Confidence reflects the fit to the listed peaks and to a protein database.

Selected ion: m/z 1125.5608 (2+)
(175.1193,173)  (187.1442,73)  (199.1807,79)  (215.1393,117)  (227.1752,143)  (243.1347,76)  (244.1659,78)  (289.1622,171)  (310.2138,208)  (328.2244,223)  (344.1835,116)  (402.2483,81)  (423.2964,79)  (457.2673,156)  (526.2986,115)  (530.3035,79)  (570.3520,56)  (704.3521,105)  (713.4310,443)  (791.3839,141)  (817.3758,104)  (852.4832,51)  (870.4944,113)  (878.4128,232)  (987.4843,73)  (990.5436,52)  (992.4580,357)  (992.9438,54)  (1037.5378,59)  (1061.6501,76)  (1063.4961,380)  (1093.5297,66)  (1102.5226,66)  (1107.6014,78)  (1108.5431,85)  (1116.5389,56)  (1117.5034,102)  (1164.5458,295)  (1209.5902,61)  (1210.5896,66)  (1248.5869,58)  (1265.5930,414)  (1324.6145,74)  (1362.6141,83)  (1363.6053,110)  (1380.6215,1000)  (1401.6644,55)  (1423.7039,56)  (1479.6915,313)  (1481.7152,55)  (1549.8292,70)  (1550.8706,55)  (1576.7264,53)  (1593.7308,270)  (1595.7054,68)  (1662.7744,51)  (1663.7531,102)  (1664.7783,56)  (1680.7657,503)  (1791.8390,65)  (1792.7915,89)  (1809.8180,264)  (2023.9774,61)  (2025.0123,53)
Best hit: ILTLESNVDTTANSSC(+71.04)QINR
Certainty: probable
Backbone bonds with an ion: 18 of 19
Protein match: Striatin (STRN, O43815)
Position in protein: 650-669
Measured neutral mass: 2249.107 Da
What each peak is: 1380.6215 y12 | 1680.7657 y15 | 1265.5930 y11 | 1063.4961 y9 | 992.4580 y8 | 1479.6915 y13 | 1164.5458 y10 | 1593.7308 y14 | 1809.8180 y16 | 878.4128 y7 | 328.2244 b3 | 310.2138 b3-H2O | 175.1193 y1 | 289.1622 y2 | 457.2673 int LTLE | 227.1752 b2 | 791.3839 y6 | 215.1393 int LT | 344.1835 int TLE | 870.4944 b8 | 1363.6053 y12-NH3 | 704.3521 y5 | 1792.7915 y16-NH3 | 1362.6141 y12-H2O | 402.2483 y3 | 530.3035 y4 | 199.1807 a2 | 423.2964 b4-H2O | 243.1347 int LE | 187.1442 int LT-CO | 570.3520 b5 | 852.4832 b8-H2O

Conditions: Material from Homo sapiens was analysed. Enzymatic digestion was performed using trypsin. Instrument: Q Exactive HF; fragmentation: HCD.